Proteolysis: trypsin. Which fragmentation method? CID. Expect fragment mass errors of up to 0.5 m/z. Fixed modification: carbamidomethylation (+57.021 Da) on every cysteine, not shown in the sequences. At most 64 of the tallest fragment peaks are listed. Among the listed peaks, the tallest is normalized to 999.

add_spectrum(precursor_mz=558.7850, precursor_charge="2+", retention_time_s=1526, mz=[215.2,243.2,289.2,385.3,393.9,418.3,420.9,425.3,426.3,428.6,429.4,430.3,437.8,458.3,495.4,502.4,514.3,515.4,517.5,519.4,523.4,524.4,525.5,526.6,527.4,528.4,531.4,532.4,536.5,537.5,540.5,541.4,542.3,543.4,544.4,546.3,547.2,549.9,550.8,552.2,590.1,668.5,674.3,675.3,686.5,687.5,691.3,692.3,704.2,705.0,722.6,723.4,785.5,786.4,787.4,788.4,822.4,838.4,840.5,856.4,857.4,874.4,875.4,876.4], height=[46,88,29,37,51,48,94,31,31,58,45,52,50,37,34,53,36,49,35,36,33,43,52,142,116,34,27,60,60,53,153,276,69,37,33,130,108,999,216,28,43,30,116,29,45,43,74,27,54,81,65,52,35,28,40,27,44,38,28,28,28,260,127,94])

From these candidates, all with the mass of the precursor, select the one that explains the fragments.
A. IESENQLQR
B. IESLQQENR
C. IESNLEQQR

Answer B: IESLQQENR.

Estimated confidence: 99%
Peaks accounted for: y2 +NR = 289.2 | y3 +E = 418.3 | y4 +Q = 546.3 | y5 +Q = 674.3 | y6 +L = 787.4 | y7 +S = 874.4 | b2 +IE = 243.2 | y7-H2O = 856.4 | y7-NH3 = 857.4 | a2 = 215.2 | parent-H2O^2 = 549.9 | y5 iso1 = 675.3 | y7 iso1 = 875.4